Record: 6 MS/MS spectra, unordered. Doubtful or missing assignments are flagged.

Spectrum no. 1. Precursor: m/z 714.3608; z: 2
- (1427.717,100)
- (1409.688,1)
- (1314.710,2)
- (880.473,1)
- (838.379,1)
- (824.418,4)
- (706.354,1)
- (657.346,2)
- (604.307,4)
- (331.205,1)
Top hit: DVVFLLDGSEGVR with a sodium ion in place of a proton (+21.982 Da) (unlocalised), 40%; else other, 60%
Annotation: y3 331.21, y6 604.31, b7 824.42, parent 1427.72

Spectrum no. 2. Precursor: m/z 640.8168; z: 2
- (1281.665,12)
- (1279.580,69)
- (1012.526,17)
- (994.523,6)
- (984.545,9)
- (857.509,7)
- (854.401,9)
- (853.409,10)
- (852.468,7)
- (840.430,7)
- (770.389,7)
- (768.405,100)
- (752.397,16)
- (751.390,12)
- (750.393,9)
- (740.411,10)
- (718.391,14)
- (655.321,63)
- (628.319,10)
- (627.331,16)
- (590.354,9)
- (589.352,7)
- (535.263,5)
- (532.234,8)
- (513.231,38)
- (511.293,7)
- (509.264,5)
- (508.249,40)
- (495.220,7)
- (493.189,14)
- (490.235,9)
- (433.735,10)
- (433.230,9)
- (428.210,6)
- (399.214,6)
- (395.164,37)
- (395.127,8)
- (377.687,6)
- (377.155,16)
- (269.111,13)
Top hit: EQHLFLPFSY, 99%
Backbone bonds with an ion: 6 of 9
Annotation: y2 269.11, b3-H2O 377.16, b3 395.16, b7 2+ 433.23, b7 2+ isotope 433.74, b4-H2O 490.24, y4-H2O 495.22, b4 508.25, y4 513.23, b5 655.32, b6-H2O 750.39, b6 768.41, b8-H2O 994.52, b8 1012.53

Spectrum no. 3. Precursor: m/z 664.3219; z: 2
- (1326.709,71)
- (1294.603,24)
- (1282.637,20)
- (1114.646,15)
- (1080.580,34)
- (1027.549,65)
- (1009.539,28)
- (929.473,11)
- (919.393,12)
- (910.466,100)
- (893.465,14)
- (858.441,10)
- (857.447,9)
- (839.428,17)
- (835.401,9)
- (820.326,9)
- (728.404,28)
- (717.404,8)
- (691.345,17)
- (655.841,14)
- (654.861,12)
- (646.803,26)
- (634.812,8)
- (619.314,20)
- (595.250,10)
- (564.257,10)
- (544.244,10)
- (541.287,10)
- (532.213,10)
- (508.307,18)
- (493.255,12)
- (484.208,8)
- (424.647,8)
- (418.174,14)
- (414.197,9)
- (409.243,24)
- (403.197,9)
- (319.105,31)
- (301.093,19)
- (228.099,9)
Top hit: SC[+57.0215]AVAE[-18.0106]YGVYVK, 85%; else other, 15%
Backbone bonds with an ion: 7 of 11
Annotation: b3-H2O 301.09, b3 319.11, y3 409.24, b4 418.17, y4 508.31, y6 728.40, b8 820.33, y7 839.43, y8 910.47, b9 919.39, y9 1009.54, y10 1080.58

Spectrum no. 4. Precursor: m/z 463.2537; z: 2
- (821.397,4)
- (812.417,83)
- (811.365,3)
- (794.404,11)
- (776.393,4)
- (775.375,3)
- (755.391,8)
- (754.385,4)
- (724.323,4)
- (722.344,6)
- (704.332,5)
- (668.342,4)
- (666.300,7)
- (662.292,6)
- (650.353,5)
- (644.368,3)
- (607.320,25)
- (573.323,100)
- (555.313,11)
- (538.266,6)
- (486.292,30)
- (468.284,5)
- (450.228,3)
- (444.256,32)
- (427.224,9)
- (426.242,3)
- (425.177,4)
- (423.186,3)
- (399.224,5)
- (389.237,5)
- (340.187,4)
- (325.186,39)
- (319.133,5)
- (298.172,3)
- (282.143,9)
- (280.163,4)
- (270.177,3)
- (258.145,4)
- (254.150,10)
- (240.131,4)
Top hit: ID[-18.0106]AASPLEK, 90%
Backbone bonds with an ion: 6 of 8
Annotation: a3 254.15, y2-H2O 258.15, b3 282.14, int PLE 340.19, y3 389.24, y4-H2O 468.28, y4 486.29, y5-H2O 555.31, y5 573.32, y6 644.37, b7 650.35, y8-H2O 794.40, y8 812.42

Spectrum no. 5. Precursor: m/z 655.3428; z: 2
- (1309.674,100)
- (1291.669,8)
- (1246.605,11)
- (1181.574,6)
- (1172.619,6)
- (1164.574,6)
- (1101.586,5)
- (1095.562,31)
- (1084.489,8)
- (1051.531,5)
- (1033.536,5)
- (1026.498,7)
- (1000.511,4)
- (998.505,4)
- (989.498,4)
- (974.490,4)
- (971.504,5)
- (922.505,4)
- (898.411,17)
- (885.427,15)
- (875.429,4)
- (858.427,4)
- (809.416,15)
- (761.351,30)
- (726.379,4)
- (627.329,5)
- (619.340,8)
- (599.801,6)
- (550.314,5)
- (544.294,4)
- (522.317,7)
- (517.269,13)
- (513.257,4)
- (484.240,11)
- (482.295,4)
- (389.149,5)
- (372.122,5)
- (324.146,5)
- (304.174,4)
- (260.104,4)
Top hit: HALIIYDDLSK with a sodium ion in place of a proton (+21.982 Da) (unlocalised), 40%; else other, 60%
Annotation: b3-H2O 304.17, y4 484.24, y7 875.43, y9 1101.59, y10 1172.62, parent 1309.67

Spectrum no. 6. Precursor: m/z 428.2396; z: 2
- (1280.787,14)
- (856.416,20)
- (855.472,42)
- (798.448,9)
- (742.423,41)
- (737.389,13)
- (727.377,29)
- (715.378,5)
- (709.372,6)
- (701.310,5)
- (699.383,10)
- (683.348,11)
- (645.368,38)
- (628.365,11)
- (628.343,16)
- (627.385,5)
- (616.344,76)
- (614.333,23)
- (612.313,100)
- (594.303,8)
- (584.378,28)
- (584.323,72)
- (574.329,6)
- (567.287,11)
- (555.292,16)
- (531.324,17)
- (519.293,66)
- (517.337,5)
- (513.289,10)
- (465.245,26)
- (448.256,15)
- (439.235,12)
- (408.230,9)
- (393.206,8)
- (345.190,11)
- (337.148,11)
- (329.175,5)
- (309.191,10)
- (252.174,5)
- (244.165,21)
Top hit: GVT[-18.0106]PAGFPK, 90%
Backbone bonds with an ion: 8 of 8
Annotation: y2 244.17, b5 408.23, y4 448.26, b6 465.25, y5 519.29, a7 584.32, b7-H2O 594.30, b7 612.31, y6 616.34, y7 699.38, b8 709.37, y8 798.45, parent 855.47

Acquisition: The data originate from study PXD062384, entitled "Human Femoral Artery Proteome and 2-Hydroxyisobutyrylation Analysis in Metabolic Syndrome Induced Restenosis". The material is from Homo sapiens. Enzymatic digestion was performed using trypsin. Analysis was carried out on timsTOF Pro. Fragment m/z values are singly charged equivalents where a charge could be assigned, and as recorded otherwise.